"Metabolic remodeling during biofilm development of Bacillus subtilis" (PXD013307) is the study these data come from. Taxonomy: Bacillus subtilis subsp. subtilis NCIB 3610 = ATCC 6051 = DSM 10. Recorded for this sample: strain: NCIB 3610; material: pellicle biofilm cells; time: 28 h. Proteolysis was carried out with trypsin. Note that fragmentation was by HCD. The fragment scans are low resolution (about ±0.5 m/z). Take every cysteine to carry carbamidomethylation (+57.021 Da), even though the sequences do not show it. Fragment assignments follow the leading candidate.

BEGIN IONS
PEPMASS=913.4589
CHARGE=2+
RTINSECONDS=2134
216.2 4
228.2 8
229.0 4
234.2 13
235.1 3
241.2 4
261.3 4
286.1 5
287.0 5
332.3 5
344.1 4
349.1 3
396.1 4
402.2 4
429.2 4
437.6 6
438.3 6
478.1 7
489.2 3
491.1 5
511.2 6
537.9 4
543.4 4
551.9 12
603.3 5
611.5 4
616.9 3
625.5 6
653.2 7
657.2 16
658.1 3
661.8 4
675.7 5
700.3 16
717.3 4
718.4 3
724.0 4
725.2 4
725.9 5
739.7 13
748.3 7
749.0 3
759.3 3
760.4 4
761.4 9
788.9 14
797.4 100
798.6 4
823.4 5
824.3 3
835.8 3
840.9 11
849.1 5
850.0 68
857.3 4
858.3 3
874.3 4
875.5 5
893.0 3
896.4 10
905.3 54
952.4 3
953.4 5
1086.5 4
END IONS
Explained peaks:
234.2  y2 +SK
349.1  y3 +D
478.1  y4 +E
952.4  y8
286.1  b2 +RE
603.3  b5 +GFI
759.3  b6 +R
874.3  b7 +D
551.9  b9(2+) +VE
739.7  b12(2+) +FVE
797.4  b13(2+) +D
216.2  y2-H2O
857.3  b7-NH3
905.3  p-NH3(2+)
Possible sequences:
  REGFIRDVEFVEDSK: 99%
Mods: none; Molecular formula: C80H124N22O27; Intensity explained: 41%; Source protein: Small ribosomal subunit protein uS8 (rpsH, P12879); Species: Bacillus subtilis